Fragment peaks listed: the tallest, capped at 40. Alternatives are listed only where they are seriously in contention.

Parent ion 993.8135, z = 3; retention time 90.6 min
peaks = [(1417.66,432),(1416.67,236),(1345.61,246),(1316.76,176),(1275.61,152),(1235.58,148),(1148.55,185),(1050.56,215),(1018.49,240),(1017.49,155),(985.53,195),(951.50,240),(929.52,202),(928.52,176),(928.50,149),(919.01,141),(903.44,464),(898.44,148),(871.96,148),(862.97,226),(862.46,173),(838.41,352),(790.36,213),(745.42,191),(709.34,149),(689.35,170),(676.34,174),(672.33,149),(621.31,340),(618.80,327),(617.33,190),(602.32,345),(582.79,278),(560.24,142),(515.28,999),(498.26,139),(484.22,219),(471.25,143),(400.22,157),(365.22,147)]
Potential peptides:
1. SC[Propionamide]VLFNC[Propionamide]AALASQIAAEQNLDNDEGLK (90%)
Mods: propionamide on C2 and propionamide on C7
Monoisotopic mass: 2978.4114 Da
Share of listed intensity explained: 19%
Bond coverage: 7 of 26
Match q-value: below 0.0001
Source protein: Programmed cell death 6-interacting protein (PDCD6IP, Q8WUM4)
Position in protein: 121-147
Assigned peaks: 621.31 b5, 790.36 y7, 903.44 y8, 1017.49 y9, 1235.58 b11, 1345.61 y12, 1416.67 y13

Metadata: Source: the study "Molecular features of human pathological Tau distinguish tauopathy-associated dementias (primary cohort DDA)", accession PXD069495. Sample organism: Homo sapiens. The sample: material: cerebral cortex; clinical group: chronic traumatic encephalopathy; extract: sarkosyl-insoluble fraction. Protein cleavage by trypsin. Instrument for these spectra: timsTOF Pro.